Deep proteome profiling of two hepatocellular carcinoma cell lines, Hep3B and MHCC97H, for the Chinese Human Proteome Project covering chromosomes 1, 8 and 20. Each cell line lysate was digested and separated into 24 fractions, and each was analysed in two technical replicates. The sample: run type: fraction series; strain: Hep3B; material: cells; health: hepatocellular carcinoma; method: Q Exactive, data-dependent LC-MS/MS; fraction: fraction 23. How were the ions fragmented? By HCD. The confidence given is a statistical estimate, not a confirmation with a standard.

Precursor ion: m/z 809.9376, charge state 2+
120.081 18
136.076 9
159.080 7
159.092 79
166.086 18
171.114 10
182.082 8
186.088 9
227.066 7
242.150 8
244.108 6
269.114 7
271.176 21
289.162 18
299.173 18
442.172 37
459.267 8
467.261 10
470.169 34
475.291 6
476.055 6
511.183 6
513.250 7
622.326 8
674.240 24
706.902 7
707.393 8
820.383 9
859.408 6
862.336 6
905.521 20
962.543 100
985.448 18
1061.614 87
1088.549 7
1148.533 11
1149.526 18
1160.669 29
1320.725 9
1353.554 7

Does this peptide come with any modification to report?
Yes, the peptide is modified: carbamidomethylation on C5.

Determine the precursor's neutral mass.
1617.861 Da, the result of (m/z minus 1.00728) times 2.

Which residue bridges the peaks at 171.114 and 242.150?
The spacing comes out at 71.036. That corresponds to alanine (A), residue mass 71.037.

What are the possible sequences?
- GLAGC(+57.02)VVGGLLYAVGGR (confidence 99%)

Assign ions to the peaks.
Y immonium at 136.08 | b2 at 171.11 | b3 at 242.15 | a4 at 271.18 | y3 at 289.16 | b4 at 299.17 | y5 at 459.27 | y6 at 622.33 | y9 at 905.52 | y10 at 962.54 | y11 at 1061.61 | y12 at 1160.67 | y13 at 1320.73

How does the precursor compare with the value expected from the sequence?
The calculated m/z comes out at 809.9403, for an error of -3.4 ppm.